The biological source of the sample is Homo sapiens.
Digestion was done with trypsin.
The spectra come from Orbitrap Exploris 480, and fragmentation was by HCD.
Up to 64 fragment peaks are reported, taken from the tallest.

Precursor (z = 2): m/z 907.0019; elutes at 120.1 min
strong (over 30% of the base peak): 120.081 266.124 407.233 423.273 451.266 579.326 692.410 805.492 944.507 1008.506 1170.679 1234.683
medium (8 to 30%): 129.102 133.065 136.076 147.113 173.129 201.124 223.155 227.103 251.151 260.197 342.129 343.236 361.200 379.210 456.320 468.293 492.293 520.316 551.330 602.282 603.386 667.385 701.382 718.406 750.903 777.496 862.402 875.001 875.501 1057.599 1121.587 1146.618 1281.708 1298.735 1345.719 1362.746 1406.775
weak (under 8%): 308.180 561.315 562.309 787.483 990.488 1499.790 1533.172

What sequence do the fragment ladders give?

The neutral mass of the precursor (m/z 907.0019, 2+) is 1811.989 Da.

y fragments, read from the C-terminus, starting with one water and one proton (19.018):
y1 147.113: +128.095 = K
y2 260.197: +113.084 = L/I
y3 407.233: +147.036 = M(+15.99)
y4 520.316: +113.083 = L/I
y5 667.385: +147.069 = F
y ion 1008.506: +341.121 = an unassigned stretch
y ion 1121.587: +113.081 = L/I
y ion 1234.683: +113.096 = L/I
y ion 1362.746: +128.063 = Q
y ion 1499.790: +137.044 = H
Delta (MH+ - last y): 313.21 = an unassigned stretch

b ladder, starting at 1.007 for a proton, read from the N-terminus:
b2 201.124: +200.117 = a gap (could be L/I + S, or T + V, in either order)
b4 451.266: +250.142 = a gap (could be H + L/I, in either order)
b5 579.326: +128.060 = Q
b6 692.410: +113.084 = L/I
b7 805.492: +113.082 = L/I
b ion 1146.618: +341.126 = an unassigned stretch
b ion 1406.775: +260.157 = a gap (could be F + L/I, in either order)
From the end of the b ladder to the whole peptide (MH+, less water): 388.21 = an unassigned stretch

The complement of y 1499.790 lies 113.09 from b 201.124: L/I

Result: <gap 200.117>LHQLL<gap 341.126>FLM[+15.9949]LK, incomplete where a mass is shown. Each L may be isoleucine.

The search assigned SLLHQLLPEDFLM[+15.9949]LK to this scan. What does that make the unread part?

200.117 = SL (calculated 200.116)
341.126 = PED (calculated 341.122)
Its calculated mass is 1811.986 Da, and the precursor gives 1811.989.

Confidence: very high, 99%
Annotated peaks:
Imm-F 120.08
y1-H2O 129.10
y1 147.11
a2 173.13
b2 201.12
internal LH-CO 223.16
internal PE 227.10
internal LH 251.15
y2 260.20
internal HQ 266.12
internal PED 342.13
y3-CH4SO 343.24
internal LHQ 379.21
y3 407.23
a4 423.27
b4 451.27
y4-CH4SO 456.32
internal LLHQ 492.29
y4 520.32
a5 551.33
b5-H2O 561.32
b5 579.33
internal PEDFL 602.28
y5-CH4SO 603.39
y5 667.39
b6 692.41
a7 777.50
b7-H2O 787.48
b7 805.49
parent-CH4SO^2 875.00
parent-CH4SO^2+i 875.50
y8-CH4SO 944.51
y8-H2O 990.49
y8 1008.51
y9-CH4SO 1057.60
y9 1121.59
b10 1146.62
y10-CH4SO 1170.68
y10 1234.68
y11-CH4SO 1298.74
y11-NH3 1345.72
y11 1362.75
b12 1406.78
y12 1499.79